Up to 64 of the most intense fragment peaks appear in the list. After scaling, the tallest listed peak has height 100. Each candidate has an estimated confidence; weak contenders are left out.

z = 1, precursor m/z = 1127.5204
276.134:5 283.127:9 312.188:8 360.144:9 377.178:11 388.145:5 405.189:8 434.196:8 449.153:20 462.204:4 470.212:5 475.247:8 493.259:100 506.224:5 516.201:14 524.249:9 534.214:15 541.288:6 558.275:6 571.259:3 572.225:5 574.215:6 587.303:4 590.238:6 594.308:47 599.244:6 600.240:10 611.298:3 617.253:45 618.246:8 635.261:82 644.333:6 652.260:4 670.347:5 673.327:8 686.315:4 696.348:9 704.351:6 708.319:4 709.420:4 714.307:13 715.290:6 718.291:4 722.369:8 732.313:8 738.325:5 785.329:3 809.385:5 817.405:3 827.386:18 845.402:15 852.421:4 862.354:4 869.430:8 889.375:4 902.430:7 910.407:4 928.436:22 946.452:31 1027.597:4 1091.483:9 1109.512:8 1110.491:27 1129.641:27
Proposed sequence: EEFQTPITY
Reliability: secure, 99%
Mods: none
Molecular formula: C52H74N10O18
Calculated mass: 1126.5183 Da
Share of listed intensity explained: 69%
Cleavages seen: 7 of 8
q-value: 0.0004
Protein match: Transcription elongation factor 1 homolog (ELOF1, P60002)
Position in protein: 55-63
Measured neutral mass: 1126.513 Da
Marked peaks:
276.134 5 int FQ
283.127 9 y2
312.188 8 int TPI
360.144 9 ?
377.178 11 int FQT
388.145 5 ?
405.189 8 ?
434.196 8 ?
449.153 20 ?
462.204 4 ?
470.212 5 ?
475.247 8 y4-H2O
493.259 100 y4
506.224 5 a4
516.201 14 b4-H2O
524.249 9 ?
534.214 15 b4
541.288 6 ?
558.275 6 ?
571.259 3 ?
572.225 5 ?
574.215 6 ?
587.303 4 ?
590.238 6 ?
594.308 47 y5
599.244 6 ?
600.240 10 ?
611.298 3 ?
617.253 45 b5-H2O
618.246 8 b5-NH3
635.261 82 b5
644.333 6 ?
652.260 4 ?
670.347 5 ?
673.327 8 ?
686.315 4 ?
696.348 9 ?
704.351 6 y6-H2O
708.319 4 ?
709.420 4 ?
714.307 13 b6-H2O
715.290 6 b6-NH3
718.291 4 ?
722.369 8 y6
732.313 8 b6
738.325 5 ?
785.329 3 ?
809.385 5 ?
817.405 3 a7
827.386 18 b7-H2O
845.402 15 b7
852.421 4 y7-NH3
862.354 4 ?
869.430 8 y7
889.375 4 ?
902.430 7 ?
910.407 4 ?
928.436 22 b8-H2O
946.452 31 b8
1027.597 4 ?
1091.483 9 ?
1109.512 8 prec-H2O
1110.491 27 prec-NH3
1129.641 27 ?

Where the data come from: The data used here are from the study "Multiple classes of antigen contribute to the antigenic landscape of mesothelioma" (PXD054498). Species of origin: Homo sapiens. Recorded for this sample: material: pleural effusion cells; clinical group: epithelioid malignant pleural mesothelioma; extract: HLA class I peptides (W6/32 immunoprecipitation). The peptides were analyzed without enzymatic digestion. The mass spectrometer was Bruker Daltonics timsTOF series.